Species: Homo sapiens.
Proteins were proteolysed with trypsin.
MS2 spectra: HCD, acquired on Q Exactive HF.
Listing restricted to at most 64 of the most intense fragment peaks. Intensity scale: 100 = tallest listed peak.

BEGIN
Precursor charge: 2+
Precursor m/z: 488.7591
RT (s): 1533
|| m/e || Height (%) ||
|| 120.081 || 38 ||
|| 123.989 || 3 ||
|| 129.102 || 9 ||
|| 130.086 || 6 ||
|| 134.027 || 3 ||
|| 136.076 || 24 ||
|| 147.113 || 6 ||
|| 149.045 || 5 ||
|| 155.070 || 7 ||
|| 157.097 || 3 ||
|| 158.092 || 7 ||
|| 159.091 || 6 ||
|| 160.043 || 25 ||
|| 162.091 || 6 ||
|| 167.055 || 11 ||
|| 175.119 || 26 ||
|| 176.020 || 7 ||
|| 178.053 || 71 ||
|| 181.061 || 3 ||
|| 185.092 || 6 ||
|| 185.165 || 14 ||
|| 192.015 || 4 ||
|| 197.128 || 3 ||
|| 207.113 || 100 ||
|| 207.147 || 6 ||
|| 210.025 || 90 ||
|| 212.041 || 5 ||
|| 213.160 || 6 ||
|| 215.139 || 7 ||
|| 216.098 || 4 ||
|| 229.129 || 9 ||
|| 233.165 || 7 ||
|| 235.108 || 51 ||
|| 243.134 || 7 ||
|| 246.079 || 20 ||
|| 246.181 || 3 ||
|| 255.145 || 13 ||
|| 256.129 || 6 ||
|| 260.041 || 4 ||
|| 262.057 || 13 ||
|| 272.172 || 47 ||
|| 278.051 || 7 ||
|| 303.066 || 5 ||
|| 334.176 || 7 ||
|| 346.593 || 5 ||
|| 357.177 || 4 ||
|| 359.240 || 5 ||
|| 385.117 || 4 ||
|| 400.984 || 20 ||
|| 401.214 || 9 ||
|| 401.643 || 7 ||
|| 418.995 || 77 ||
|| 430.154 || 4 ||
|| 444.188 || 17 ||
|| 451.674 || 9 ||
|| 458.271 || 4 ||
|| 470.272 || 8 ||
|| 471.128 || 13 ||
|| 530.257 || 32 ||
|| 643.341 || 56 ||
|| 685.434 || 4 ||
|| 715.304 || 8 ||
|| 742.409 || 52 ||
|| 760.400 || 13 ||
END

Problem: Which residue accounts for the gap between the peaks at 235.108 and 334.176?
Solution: The peaks are 99.068 apart, matching valine (V) with residue mass 99.068.

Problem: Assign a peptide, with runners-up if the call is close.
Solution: {"SFVLEEPR": "near certain"}

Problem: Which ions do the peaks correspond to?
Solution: 175.12: y1 | 272.17: y2 | 401.21: y3 | 530.26: y4 | 643.34: y5 | 742.41: y6 | 235.11: b2 | 334.18: b3 | 158.09: y1-NH3 | 255.15: y2-NH3 | 207.11: a2 | 185.17: internal-VL-CO | 213.16: internal-VL | 215.14: internal-LE-CO | 243.13: internal-LE | 120.08: immonium F

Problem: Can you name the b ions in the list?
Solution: b2 and b3.

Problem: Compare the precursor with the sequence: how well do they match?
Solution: Calculated m/z: 488.7585; error: +1.1 ppm.

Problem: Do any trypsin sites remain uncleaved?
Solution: Zero.